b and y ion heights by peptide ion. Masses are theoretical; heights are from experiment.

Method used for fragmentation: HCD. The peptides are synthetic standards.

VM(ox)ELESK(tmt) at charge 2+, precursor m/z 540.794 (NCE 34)
247.111 / 450 b2
376.154 / 609 b3
376.276 / 280 y1
463.308 / 709 y2
489.238 / 120 b4
491.260 / 110 y6++
592.350 / 999 y3
705.434 / 529 y4
834.477 / 899 y5

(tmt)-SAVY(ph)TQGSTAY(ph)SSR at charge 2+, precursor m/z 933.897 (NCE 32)
175.119 / 859 y1
262.151 / 310 y2
317.202 / 599 b1
349.183 / 440 y3
388.239 / 909 b2
487.308 / 999 b3
592.213 / 320 y4
663.250 / 270 y5
730.337 / 300 b4
764.297 / 130 y6
831.385 / 210 b5
851.329 / 210 y7
908.351 / 649 y8
959.444 / 529 b6
1016.465 / 200 b7
1137.457 / 370 y10
1479.555 / 130 y12
1518.612 / 130 b11
1550.592 / 230 y13

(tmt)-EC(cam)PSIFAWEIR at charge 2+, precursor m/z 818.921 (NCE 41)
175.119 / 969 y1
288.203 / 999 y2
359.213 / 819 b1
417.246 / 180 y3
519.243 / 579 b2
603.325 / 110 y4
616.296 / 60 b3
674.362 / 180 y5
703.328 / 549 b4
816.412 / 629 b5
821.430 / 180 y6
934.515 / 80 y7
963.481 / 470 b6
1021.547 / 90 y8
1034.518 / 410 b7
1118.599 / 390 y9
1220.597 / 60 b8
1278.630 / 240 y10
1349.640 / 50 b9
1462.724 / 70 b10

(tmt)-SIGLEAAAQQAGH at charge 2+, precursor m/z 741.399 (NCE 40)
156.077 / 999 y1
213.098 / 539 y2
284.135 / 200 y3
317.202 / 240 b1
412.194 / 20 y4
430.286 / 150 b2
487.308 / 250 b3
600.392 / 210 b4
611.290 / 10 y6
729.434 / 450 b5
800.472 / 340 b6
871.509 / 260 b7
942.546 / 130 b8
1070.604 / 60 b9
1198.663 / 20 b10

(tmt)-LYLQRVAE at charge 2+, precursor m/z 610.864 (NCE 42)
148.060 / 200 y1
219.098 / 200 y2
343.254 / 609 b1
452.284 / 420 b5++
474.267 / 120 y4
501.819 / 100 b6++
506.318 / 999 b2
537.337 / 50 b7++
602.326 / 80 y5
619.402 / 679 b3
715.410 / 150 y6
747.460 / 290 b4
878.473 / 290 y7

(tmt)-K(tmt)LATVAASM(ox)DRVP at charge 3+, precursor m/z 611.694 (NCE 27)
371.240 / 500 y3
386.278 / 999 b3++
436.802 / 999 b4++
486.336 / 999 b5++
521.855 / 999 b6++
557.373 / 500 b7++